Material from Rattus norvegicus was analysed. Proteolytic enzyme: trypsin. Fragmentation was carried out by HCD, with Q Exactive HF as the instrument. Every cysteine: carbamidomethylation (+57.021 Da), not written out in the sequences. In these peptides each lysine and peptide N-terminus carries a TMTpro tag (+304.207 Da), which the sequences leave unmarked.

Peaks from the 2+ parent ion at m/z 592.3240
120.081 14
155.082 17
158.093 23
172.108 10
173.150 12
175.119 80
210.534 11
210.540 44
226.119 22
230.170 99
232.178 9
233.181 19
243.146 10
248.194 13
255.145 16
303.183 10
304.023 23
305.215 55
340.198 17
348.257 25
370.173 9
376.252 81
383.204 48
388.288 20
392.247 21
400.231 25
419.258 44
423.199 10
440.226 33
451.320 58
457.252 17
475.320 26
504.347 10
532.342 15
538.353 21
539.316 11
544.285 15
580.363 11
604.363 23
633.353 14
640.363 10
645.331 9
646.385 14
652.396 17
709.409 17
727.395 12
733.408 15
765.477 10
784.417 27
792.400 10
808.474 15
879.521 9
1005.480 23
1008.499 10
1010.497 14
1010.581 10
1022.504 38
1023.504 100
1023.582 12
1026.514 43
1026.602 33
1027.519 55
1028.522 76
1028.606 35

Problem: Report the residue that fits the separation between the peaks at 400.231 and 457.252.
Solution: The distance between the peaks is 57.021, which fits the residue mass of glycine (G), 57.021.

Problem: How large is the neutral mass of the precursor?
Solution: From (m/z − 1.00728) × 2 we get 1182.633 Da.

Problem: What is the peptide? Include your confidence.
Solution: SFTSGPGAR
How sure: 0.99

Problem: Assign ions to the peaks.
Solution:
175.119 y1
305.215 tag ion
383.204 y4-NH3
440.226 y5-NH3
784.417 b5
400.231 y4
158.093 y1-NH3
226.119 int. PGA
392.247 b1
457.252 y5
544.285 y6
120.081 immonium F
727.395 b4
539.316 b2
792.400 y8
640.363 b3
645.331 y7

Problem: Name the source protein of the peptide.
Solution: Keratin, type II cytoskeletal 8 (Krt8, Q10758), residues 24 to 32 (shared; other genes: 1).